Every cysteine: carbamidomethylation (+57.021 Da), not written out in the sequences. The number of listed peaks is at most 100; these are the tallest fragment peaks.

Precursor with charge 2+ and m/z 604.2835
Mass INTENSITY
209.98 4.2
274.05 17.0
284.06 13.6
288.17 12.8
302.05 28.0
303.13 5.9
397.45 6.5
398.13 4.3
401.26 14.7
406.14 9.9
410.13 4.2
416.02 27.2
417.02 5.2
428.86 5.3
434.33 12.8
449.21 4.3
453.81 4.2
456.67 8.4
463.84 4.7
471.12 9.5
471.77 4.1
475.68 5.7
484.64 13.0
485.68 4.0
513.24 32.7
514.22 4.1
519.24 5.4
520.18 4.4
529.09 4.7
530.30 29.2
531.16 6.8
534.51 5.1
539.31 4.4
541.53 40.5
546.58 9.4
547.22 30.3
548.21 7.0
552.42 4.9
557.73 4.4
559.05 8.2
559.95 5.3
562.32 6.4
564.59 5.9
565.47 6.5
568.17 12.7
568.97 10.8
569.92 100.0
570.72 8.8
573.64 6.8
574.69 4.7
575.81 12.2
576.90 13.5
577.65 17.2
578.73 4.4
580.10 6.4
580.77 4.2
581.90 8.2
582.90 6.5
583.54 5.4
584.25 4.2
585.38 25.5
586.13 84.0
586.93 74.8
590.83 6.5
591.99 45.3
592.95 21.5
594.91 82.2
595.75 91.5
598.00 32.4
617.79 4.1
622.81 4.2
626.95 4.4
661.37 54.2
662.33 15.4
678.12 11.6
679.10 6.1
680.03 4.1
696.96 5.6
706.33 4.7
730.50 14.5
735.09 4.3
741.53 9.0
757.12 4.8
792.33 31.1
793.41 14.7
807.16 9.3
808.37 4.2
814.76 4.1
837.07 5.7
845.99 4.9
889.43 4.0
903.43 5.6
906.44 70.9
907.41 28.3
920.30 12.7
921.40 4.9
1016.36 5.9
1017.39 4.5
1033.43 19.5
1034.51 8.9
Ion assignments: 288.17: y(2) | 401.26: y(3) | 530.30: y(4) | 661.37: y(5) | 792.33: y(6) | 906.44: y(7) | 302.05: b(2) | 416.02: b(3) | 547.22: b(4) | 678.12: b(5) | 807.16: b(6) | 920.30: b(7) | 1033.43: b(8) | 513.24: y(4)-NH3 | 889.43: y(7)-NH3 | 284.06: b(2)-H2O | 398.13: b(3)-H2O | 529.09: b(4)-H2O | 1016.36: b(8)-NH3 | 274.05: a(2) | 594.91: prec-H2O²⁺ | 417.02: b(3) isotope | 514.22: y(4)-NH3 isotope | 531.16: y(4) isotope | 548.21: b(4) isotope | 662.33: y(5) isotope | 679.10: b(5) isotope | 793.41: y(6) isotope | 907.41: y(7) isotope | 921.40: b(7) isotope | 1017.39: b(8)-NH3 isotope | 1034.51: b(8) isotope
First choice: DWNMMELLR - 99%
Chemical formula: C52H82N14O15S2
Theoretical neutral mass: 1206.5525 Da
Explained intensity: 41%
Backbone bonds with an ion: 7 of 8
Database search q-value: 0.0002
From protein: Uncharacterized protein (CHLRE_17g696550v5, A0A2K3CNM3)
Protein positions: 299-307
Organism: Chlamydomonas reinhardtii
Residues the ladder does not order: D1-W2

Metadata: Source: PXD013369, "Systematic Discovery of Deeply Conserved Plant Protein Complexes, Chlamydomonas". The sample was taken from Chlamydomonas reinhardtii. Co-fractionation mass spectrometry (CF-MS) of Chlamydomonas reinhardtii native protein extracts, used to find conserved plant protein complexes. Whole-organism extract of strain UTEX 90 was separated by size exclusion and by ion exchange chromatography. An attempted nuclear extract of the cell-wall-less strain UTEX 2337 was separated by size exclusion. Each fraction was analysed by LC-MS/MS. Proteins were proteolysed with trypsin. Low-resolution MS/MS; allow 0.5 m/z on fragment masses.